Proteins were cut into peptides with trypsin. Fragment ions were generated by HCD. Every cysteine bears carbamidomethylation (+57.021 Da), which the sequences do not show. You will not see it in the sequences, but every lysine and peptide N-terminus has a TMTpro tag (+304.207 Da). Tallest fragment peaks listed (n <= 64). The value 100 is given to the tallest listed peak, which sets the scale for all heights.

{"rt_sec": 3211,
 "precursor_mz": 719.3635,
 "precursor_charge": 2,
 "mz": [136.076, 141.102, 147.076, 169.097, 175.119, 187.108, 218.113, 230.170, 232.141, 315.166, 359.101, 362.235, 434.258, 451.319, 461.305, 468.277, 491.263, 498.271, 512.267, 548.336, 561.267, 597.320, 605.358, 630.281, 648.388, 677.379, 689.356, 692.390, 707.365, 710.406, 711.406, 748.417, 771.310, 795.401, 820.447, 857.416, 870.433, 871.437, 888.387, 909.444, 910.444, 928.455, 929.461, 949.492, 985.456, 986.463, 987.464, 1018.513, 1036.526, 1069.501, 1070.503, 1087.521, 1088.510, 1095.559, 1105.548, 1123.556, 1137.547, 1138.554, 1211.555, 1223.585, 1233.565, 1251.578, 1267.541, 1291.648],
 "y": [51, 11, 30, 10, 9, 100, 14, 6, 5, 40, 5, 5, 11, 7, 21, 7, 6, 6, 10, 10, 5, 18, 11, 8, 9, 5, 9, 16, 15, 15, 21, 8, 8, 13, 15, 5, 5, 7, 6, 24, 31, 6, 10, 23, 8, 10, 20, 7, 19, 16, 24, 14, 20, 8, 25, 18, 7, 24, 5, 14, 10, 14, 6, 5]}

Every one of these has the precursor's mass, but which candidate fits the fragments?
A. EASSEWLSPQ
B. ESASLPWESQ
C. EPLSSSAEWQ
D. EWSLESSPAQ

D. Per candidate, the matched b and y ions number 3 for A, 3 for B, 4 for C and 10 for D.

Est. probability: 99%
Explained peaks: y1+ at 147.076, y2+ at 218.113, y3+ at 315.166, b1+ at 434.258, b3-H2O+ at 689.356, b3+ at 707.365, b4+ at 820.447, b5+ at 949.492, y9-H2O+ at 986.463, b6-H2O+ at 1018.513, b6+ at 1036.526, a7+ at 1095.559, b7-H2O+ at 1105.548, b7+ at 1123.556, b9+ at 1291.648